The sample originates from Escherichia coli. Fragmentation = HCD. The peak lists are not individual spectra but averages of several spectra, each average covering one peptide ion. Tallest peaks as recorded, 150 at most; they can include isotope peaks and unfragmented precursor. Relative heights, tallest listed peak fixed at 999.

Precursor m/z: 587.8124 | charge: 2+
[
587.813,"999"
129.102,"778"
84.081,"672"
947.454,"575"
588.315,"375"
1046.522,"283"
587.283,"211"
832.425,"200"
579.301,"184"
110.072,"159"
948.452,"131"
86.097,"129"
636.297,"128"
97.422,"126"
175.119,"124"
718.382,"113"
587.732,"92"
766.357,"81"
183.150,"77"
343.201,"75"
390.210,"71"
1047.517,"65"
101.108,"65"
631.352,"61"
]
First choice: KVDNSQITNR 99%
Modifications: none
Elemental formula: C47H83N17O18
Matched intensity: 71%
Bonds covered: 7 of 9
Protein: Uncharacterized protein YejA (yejA, P33913)
Protein's organism: Escherichia coli
Order not shown by the fragments: Q6-I7, T8-N9
Marked peaks:
immonium K-NH3: 84.08
immonium L/I: 86.10
a1: 101.11
y1: 175.12
b3: 343.20
y3: 390.21
prec-NH3++: 579.30
prec++: 587.81
prec++ 13C: 588.32
y5: 631.35
y6: 718.38
y7: 832.43
y8: 947.45
y8 13C: 948.45
y9: 1046.52
y9 13C: 1047.52